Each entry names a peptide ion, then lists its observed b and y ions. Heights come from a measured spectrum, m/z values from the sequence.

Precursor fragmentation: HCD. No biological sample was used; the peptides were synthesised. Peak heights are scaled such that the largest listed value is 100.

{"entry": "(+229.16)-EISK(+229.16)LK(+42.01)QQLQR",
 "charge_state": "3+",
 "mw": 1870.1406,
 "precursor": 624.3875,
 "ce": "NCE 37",
 "data": [[175.119, 75, "y1"], [303.178, 13, "y2"], [359.213, 49, "b1"], [416.262, 8, "y3"], [458.797, 29, "b4^2"], [472.297, 15, "b2"], [515.339, 60, "b5^2"], [544.320, 15, "y4"], [600.392, 87, "b6^2"], [664.421, 81, "b7^2"], [672.379, 30, "y5"], [700.433, 28, "y9^2"], [728.450, 100, "b8^2"], [756.975, 46, "y10^2"], [784.992, 28, "b9^2"], [842.484, 25, "y6"], [849.022, 39, "b10^2"], [955.568, 15, "y7"]]}

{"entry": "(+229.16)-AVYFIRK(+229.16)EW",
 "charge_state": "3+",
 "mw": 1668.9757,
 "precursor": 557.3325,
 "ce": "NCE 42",
 "data": [[205.097, 4, "y1"], [301.207, 38, "b1"], [400.276, 64, "b2"], [480.795, 3, "y5^2"], [490.300, 8, "b6^2"], [554.329, 2, "y6^2"], [563.339, 100, "b3"], [635.861, 6, "y7^2"], [685.395, 10, "y8^2"], [691.398, 26, "y3"], [710.407, 57, "b4"], [823.492, 12, "b5"], [960.583, 3, "y5"], [979.593, 7, "b6"], [1107.651, 3, "y6"], [1270.715, 4, "y7"]]}

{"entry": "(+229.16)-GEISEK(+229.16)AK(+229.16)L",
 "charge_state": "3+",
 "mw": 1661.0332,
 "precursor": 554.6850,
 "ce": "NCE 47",
 "data": [[287.192, 35, "b1"], [416.234, 100, "b2"], [459.331, 9, "y4^2"], [489.360, 30, "y2"], [523.852, 3, "y5^2"], [529.318, 29, "b3"], [551.829, 10, "b6^2"], [560.397, 26, "y3"], [567.368, 8, "y6^2"], [587.348, 4, "b7^2"], [616.350, 20, "b4"], [623.910, 4, "y7^2"], [745.393, 23, "b5"], [1102.651, 1, "b6"], [1133.729, 3, "y6"]]}

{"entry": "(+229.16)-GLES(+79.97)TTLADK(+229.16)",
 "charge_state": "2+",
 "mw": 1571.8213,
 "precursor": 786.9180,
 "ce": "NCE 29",
 "data": [[287.192, 13, "b1"], [376.276, 100, "y1"], [400.276, 20, "b2"], [491.303, 17, "y2"], [529.318, 28, "b3"], [562.340, 20, "y3"], [675.424, 13, "y4"], [776.472, 9, "y5"], [877.519, 20, "y6"], [1044.518, 3, "y7"], [1082.533, 3, "b8"], [1197.560, 10, "b9"]]}

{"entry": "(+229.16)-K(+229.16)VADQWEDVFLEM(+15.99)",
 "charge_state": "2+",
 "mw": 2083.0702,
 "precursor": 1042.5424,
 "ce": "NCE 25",
 "data": [[166.053, 13, "y1"], [295.096, 24, "y2"], [408.180, 23, "y3"], [555.248, 26, "y4"], [587.428, 5, "b1"], [593.853, 4, "b6^2"], [654.317, 4, "y5"], [658.374, 9, "b7^2"], [686.497, 4, "b2"], [715.888, 62, "b8^2"], [757.534, 4, "b3"], [765.422, 79, "b9^2"], [769.344, 2, "y6"], [838.956, 100, "b10^2"], [872.561, 23, "b4"], [895.498, 61, "b11^2"], [898.386, 1, "y7"], [960.019, 67, "b12^2"], [1000.619, 5, "b5"], [1186.698, 3, "b6"], [1212.524, 1, "y9"], [1315.741, 5, "b7"], [1430.768, 5, "b8"], [1529.836, 6, "b9"], [1676.905, 3, "b10"], [1789.989, 1, "b11"]]}

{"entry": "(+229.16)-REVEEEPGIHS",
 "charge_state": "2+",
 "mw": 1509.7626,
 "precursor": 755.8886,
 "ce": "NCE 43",
 "data": [[243.109, 15, "y2"], [356.193, 45, "y3"], [386.271, 31, "b1"], [436.737, 32, "b5^2"], [501.259, 41, "b6^2"], [510.267, 22, "y5"], [515.314, 21, "b2"], [549.785, 59, "b7^2"], [578.296, 44, "b8^2"], [743.425, 51, "b4"], [872.468, 65, "b5"], [1001.510, 81, "b6"], [1155.584, 100, "b8"]]}